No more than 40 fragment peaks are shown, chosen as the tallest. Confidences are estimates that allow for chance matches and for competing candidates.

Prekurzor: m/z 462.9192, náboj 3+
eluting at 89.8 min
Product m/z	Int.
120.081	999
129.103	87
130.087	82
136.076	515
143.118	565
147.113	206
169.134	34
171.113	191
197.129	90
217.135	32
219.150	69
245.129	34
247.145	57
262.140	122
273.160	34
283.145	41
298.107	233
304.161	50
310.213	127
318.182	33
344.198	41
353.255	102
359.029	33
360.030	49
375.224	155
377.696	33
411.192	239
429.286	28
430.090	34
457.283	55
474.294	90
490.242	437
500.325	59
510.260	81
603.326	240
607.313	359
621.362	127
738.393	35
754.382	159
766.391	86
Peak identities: imm F 120.081 | y1-H2O 129.103 | y1-NH3 130.087 | imm Y 136.076 | y1 147.113 | int FV-CO 219.150 | int FV 247.145 | y2 262.140 | y3 375.224 | y4 474.294 | b4 490.242 | b5 603.326 | y10-NH3++ 607.313 | y5 621.362 | a6 738.393 | b6 766.391
Ranking:
* RAFDLYFVLDK | confident
Modifications: none | Calculated monoisotopic mass: 1385.7343 Da | Explained intensity: 61% | Bond coverage: 7 of 10 | Taxon: Homo sapiens

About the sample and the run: The sample originates from Homo sapiens. The sample: time: 7 h; method: label-free. Digested with trypsin. Precursors were fragmented using HCD.